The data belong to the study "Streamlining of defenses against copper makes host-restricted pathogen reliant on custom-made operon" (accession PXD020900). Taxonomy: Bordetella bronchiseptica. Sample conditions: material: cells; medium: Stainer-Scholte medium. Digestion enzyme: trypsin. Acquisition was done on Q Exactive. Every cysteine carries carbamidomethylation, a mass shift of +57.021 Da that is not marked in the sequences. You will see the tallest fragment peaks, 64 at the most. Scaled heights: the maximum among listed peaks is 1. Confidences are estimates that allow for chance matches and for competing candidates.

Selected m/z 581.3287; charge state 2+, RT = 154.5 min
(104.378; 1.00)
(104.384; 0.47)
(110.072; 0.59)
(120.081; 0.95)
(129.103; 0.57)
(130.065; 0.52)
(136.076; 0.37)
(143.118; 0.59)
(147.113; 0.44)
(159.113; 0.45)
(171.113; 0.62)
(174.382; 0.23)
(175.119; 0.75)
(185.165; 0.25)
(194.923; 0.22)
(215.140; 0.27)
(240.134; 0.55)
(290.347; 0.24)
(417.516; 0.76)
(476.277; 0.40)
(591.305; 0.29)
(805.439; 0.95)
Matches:
1) GLSVTLDTLSR - 0.99
Monoisotopic mass: 1160.6401 Da
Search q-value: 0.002
Annotation: a2 at 143.118, b2 at 171.113, y1 at 175.119, b3-H2O at 240.134, y4 at 476.277, y5 at 591.305, y7 at 805.439